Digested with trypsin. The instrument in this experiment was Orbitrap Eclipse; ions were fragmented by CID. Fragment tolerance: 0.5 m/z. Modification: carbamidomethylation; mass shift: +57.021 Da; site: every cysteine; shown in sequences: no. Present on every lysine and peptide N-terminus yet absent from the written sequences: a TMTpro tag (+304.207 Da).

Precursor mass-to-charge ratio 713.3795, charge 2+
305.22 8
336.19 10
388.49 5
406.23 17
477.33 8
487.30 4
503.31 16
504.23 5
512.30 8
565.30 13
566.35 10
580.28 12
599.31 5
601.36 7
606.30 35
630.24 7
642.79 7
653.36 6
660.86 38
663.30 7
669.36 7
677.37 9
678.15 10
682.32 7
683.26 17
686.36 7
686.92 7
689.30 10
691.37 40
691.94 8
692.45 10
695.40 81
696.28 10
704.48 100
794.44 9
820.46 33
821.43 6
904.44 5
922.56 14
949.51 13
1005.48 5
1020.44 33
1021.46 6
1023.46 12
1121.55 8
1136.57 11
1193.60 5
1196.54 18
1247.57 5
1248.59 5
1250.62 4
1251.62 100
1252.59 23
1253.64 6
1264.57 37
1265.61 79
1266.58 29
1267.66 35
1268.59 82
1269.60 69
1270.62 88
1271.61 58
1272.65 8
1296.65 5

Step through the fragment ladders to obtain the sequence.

Charge 2+ and m/z 713.3795 put the neutral mass of the precursor at 1424.744 Da.

Reading from the C-terminal end, the y series starts at water plus a proton (19.018):
y? 504.23: +485.21 = a gap, not read here
y? 820.46: +316.23 = a gap that could be C(+57.02) + R
y? 949.51: +129.05 = E
y? 1020.44: +70.93 = A
Final y -> MH+: 405.31 = T with the terminal +304.21

Stepping through the b ions from the N-terminus, beginning from a proton (1.007):
b1 406.23: +405.22 = T with the terminal +304.21
b2 477.33: +71.10 = A
b3 606.30: +128.97 = E
b5 794.44: +188.14 = a gap that could be G + M, or S + T
b6 922.56: +128.12 = Q
b7 1023.46: +100.90 = T
b8 1136.57: +113.11 = L/I
b9 1251.62: +115.05 = D
Subtracting water and the last b ion from MH+: 156.12 = R

From these steps alone: TAE[gap 188.14]QTLDR. L is written for L/I.

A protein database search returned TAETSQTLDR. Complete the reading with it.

TS weighs 188.080, for the gap of 188.14.
The whole peptide comes to 1424.743 Da, against 1424.744 measured.

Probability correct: 99%
Fragment assignments:
504.23: y4
820.46: y7
949.51: y8
1020.44: y9
406.23: b1
477.33: b2
606.30: b3
794.44: b5
922.56: b6
1023.46: b7
1136.57: b8
1251.62: b9
487.30: y4-NH3
689.30: b4-H2O
904.44: b6-H2O
1005.48: b7-H2O
704.48: p-H2O++
821.43: y7 M+1
1021.46: y9 M+1
1252.59: b9 M+1